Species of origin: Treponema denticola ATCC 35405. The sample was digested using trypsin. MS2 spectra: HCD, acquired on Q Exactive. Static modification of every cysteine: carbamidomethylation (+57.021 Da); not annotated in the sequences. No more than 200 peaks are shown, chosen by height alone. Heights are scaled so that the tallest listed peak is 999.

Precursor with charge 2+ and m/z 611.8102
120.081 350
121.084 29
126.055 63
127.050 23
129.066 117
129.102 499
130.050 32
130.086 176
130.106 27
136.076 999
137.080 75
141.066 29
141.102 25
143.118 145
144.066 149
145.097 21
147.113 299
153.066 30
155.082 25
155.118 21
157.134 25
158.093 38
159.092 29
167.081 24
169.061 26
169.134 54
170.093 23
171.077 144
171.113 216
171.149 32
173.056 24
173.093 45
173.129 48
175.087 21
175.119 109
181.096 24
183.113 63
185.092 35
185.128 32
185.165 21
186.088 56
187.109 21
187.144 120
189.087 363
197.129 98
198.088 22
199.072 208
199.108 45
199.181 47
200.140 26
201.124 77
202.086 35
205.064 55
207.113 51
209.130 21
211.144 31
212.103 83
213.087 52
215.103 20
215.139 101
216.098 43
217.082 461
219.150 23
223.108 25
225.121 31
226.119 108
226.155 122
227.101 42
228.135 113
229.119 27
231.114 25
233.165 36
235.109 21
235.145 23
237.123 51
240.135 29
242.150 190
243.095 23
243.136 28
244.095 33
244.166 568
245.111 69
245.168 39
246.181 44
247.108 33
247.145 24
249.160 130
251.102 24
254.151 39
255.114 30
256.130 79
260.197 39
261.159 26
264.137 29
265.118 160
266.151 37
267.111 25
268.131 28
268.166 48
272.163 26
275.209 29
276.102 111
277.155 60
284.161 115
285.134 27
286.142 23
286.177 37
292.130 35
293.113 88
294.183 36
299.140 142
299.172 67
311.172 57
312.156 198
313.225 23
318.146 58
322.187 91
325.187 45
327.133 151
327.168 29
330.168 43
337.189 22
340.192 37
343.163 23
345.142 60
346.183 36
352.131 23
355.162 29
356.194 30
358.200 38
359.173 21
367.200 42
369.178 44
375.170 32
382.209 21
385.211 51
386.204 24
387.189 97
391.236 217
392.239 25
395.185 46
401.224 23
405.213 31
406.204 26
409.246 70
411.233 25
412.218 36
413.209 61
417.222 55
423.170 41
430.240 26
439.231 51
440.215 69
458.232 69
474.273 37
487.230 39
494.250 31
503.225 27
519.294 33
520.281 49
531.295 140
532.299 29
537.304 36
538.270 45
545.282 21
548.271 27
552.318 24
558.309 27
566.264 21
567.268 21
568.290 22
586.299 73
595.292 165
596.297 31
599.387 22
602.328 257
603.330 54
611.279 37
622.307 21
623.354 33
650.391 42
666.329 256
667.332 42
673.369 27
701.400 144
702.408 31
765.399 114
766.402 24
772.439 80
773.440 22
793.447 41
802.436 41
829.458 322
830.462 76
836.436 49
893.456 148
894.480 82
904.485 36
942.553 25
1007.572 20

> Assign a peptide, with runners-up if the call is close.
{"DTIGAVAGM(ox)FPK": 0.99}

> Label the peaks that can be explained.
y1 147.113
y2 244.166
y3 391.236
y4 538.270
y5 595.292
y6 666.329
y7 765.399
y8 836.436
y9 893.456
b2 217.082
b3 330.168
b4 387.189
y1-H2O 129.102
y1-NH3 130.086
y2-H2O 226.155
y4-CH4SO 474.273
y5-CH4SO 531.295
y6-CH4SO 602.328
y7-CH4SO 701.400
y8-CH4SO 772.439
y9-CH4SO 829.458
b2-H2O 199.072
b3-H2O 312.156
b4-H2O 369.178
b5-H2O 440.215
a2 189.087
internal GAV 228.135
internal IGA 242.150
internal TIG-H2O 254.151
internal TIG 272.163
internal AGM(ox) 276.102
internal GAVA 299.172
internal GM(ox)F 352.131
internal VAGM(ox) 375.170
internal AGM(ox)F 423.170
Imm-F 120.081
Imm-F M+1 121.084
y1-H2O M+1 130.106
y2 M+1 245.168
y3 M+1 392.239
y5-CH4SO M+1 532.299
y5 M+1 596.297
y6-CH4SO M+1 603.330
y6 M+1 667.332
y7-CH4SO M+1 702.408
y7 M+1 766.402
y8-CH4SO M+1 773.440
y9-CH4SO M+1 830.462

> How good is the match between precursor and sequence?
Using the theoretical m/z of 611.8105, one obtains an error of -0.4 ppm.

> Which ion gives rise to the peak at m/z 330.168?
Peak at m/z 330.168, assigned b3: the first 3 residues (DTI), charge 1+.

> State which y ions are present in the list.
y1, y2, y3, y4, y5, y6, y7, y8 and y9.